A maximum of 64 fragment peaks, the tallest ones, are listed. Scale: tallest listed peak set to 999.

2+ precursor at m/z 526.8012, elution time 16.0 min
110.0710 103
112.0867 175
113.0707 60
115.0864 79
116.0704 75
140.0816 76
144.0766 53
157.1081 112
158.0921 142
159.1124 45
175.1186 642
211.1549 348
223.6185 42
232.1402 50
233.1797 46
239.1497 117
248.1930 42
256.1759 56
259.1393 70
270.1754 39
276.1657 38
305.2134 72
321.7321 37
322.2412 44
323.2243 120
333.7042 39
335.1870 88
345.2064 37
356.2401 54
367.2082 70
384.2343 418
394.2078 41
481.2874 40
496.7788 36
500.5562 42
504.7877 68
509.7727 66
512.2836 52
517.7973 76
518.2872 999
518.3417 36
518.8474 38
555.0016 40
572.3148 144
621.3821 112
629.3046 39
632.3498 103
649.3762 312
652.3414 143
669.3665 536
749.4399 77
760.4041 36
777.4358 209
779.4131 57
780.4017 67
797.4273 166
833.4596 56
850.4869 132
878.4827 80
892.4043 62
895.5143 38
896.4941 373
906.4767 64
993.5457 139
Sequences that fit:
#1 RVQPPAQTR [99%]
Chemical formula: C44H77N17O13
Theoretical neutral mass: 1051.5887 Da
Error: -0.8 ppm
Explained intensity: 73%
Bond coverage: 7 of 8
Source protein: Latent-transforming growth factor beta-binding protein 2 (LTBP2, Q14767)
Residues: 114-122
Stretches of unproven order: P5-A6
Explained peaks: y1 (175.12), y2 (276.17), y5 (572.31), y6 (669.37), y6^2 (335.19), y7 (797.43), y8 (896.49), b2 (256.18), b3 (384.23), b4 (481.29), b6 (649.38), b7 (777.44), b8 (878.48), y1-H2O (157.11), y1-NH3 (158.09), y2-NH3 (259.14), y6-NH3 (652.34), y7-H2O (779.41), y7-NH3 (780.40), b2-NH3 (239.15), b3-NH3 (367.21), b4-H2O^2 (232.14), b6-NH3 (632.35), b7-NH3 (760.40), a3 (356.24), a6 (621.38), a7 (749.44), a8 (850.49), precursor-H2O^2 (517.80), precursor-NH3^2 (518.29), int. QPPA (394.21), imm(R-NH3) (112.09)

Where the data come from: The sample derives from Homo sapiens. Cleavage enzyme: trypsin. For these measurements the instrument was Orbitrap Exploris 480 and fragmentation was done by HCD.